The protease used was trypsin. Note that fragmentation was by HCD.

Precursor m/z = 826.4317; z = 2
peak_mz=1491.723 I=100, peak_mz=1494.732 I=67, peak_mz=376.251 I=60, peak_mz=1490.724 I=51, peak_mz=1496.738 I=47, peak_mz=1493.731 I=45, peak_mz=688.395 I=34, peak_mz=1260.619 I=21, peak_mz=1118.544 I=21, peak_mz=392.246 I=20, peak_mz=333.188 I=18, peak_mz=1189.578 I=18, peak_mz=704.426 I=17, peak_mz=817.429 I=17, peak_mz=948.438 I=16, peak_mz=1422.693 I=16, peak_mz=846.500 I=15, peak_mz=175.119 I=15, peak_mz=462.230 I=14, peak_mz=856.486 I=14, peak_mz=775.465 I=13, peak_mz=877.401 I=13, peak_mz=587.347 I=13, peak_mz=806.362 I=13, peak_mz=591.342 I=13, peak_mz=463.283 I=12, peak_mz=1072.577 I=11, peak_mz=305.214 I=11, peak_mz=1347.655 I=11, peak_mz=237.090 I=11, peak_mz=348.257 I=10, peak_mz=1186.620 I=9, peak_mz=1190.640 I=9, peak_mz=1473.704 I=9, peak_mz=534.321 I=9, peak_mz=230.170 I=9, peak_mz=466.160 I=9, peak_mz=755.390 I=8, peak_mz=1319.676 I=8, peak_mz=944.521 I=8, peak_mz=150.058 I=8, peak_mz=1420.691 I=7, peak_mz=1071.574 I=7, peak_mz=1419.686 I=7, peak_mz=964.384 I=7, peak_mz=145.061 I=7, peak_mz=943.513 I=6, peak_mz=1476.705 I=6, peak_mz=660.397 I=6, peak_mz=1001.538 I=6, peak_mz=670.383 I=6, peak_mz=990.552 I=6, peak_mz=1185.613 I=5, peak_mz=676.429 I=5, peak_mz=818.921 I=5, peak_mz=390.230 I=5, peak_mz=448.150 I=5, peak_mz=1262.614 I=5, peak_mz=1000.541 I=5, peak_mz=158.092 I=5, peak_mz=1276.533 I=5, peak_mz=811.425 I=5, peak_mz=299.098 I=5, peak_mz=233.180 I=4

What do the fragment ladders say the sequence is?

For precursor m/z 826.4317 and charge 2+: neutral mass 1650.849 Da.

With water plus a proton (19.018) as the starting point, the y ladder from the C-terminus reads:
y1 175.119: +156.101 = R
y3 333.188: +158.069 = maybe A + S, or G + T; order not shown
y4 462.230: +129.042 = E
y? 806.362: +344.132 = a gap, not read here
y? 877.401: +71.039 = A
y? 948.438: +71.037 = A
y? 1118.544: +170.106 = maybe A + V, or G + L/I; order not shown
y? 1189.578: +71.034 = A
y? 1260.619: +71.041 = A
Last y -> MH+ (whole peptide): 391.24 = S with the terminal +304.21

b ladder from the N-terminus, baseline proton = 1.007:
b1 392.246: +391.239 = S with the terminal +304.21
b2 463.283: +71.037 = A
b3 534.321: +71.038 = A
b4 591.342: +57.021 = G
b5 704.426: +113.084 = L/I
b6 775.465: +71.039 = A
b7 846.500: +71.035 = A
b9 990.552: +144.052 = maybe G + S; order not shown
b11 1190.640: +200.088 = maybe A + E; order not shown
b12 1319.676: +129.036 = E
Beyond the last b ion, up to the whole peptide (MH+, less water): 314.17 = a gap, not read here

Putting the steps together: [+304.2071]-SAAGLAA(144.052 Da)(200.088 Da)E(158.069 Da)R. This is not a full sequence. Mass does not tell L from I, so L stands for either.

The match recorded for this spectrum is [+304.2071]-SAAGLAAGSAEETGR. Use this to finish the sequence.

The gap of 144.052 is GS, calculated 144.053.
The gap of 200.088 is AE, calculated 200.080.
The gap of 158.069 is TG, calculated 158.069.
The whole peptide comes to 1650.850 Da, against 1650.849 measured.

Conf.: 0.99
Assigned peaks: 1260.619 [y14], 1118.544 [y12], 392.246 [b1], 333.188 [y3], 1189.578 [y13], 704.426 [b5], 817.429 [precursor-H2O²⁺], 948.438 [y10], 846.500 [b7], 175.119 [y1], 462.230 [y4], 775.465 [b6], 877.401 [y9], 806.362 [y8], 591.342 [b4], 463.283 [b2], 305.214 [whole tag], 1190.640 [b11], 534.321 [b3], 1319.676 [b12], 990.552 [b9], 676.429 [a5], 158.092 [y1-NH3]